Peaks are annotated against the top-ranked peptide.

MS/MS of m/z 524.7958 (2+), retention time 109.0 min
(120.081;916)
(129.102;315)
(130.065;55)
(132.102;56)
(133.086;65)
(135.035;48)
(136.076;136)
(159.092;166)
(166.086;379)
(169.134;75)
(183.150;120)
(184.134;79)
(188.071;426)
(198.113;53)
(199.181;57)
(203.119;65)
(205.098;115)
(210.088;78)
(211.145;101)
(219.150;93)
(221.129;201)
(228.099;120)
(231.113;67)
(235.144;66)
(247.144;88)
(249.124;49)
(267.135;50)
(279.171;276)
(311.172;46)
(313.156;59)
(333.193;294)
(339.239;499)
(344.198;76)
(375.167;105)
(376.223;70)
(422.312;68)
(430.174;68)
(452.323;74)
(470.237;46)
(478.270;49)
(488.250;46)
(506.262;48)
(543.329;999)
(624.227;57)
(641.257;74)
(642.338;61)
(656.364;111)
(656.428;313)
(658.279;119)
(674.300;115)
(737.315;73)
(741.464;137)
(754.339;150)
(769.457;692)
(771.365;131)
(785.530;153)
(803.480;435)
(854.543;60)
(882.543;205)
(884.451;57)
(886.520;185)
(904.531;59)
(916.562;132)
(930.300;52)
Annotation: 205.098 -> y1 +W; 333.193 -> y2 +K; 543.329 -> y4 +PL; 803.480 -> y6 +FL; 904.531 -> y7 +T; 506.262 -> b5; 886.520 -> y7-H2O; 228.099 -> b3-H2O; 375.167 -> b4-H2O; 488.250 -> b5-H2O; 478.270 -> a5; 339.239 -> int(PLK); 452.323 -> int(LPLK); 120.081 -> F immonium; 159.092 -> W immonium
Proposed peptide: GSTFLPLKW (confident, 99%)
Mods: none
Error: +1.6 ppm
Backbone bonds with an ion: 5 of 8
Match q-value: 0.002
Species: Homo sapiens
Observed mass: 1047.577 Da
Residues whose order the peaks leave open: G1-S2, F4-L5, P6-L7

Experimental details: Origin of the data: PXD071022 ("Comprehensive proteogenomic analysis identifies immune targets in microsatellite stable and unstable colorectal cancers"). Sample: Homo sapiens. Experimental condition: material: primary tumor tissue (colon); clinical group: colorectal adenocarcinoma; extract: HLA class I peptides (W6/32 immunoprecipitation). Was there a digestion step? No, the peptides were measured without protease treatment. Mass spectrometer used: Orbitrap Ascend.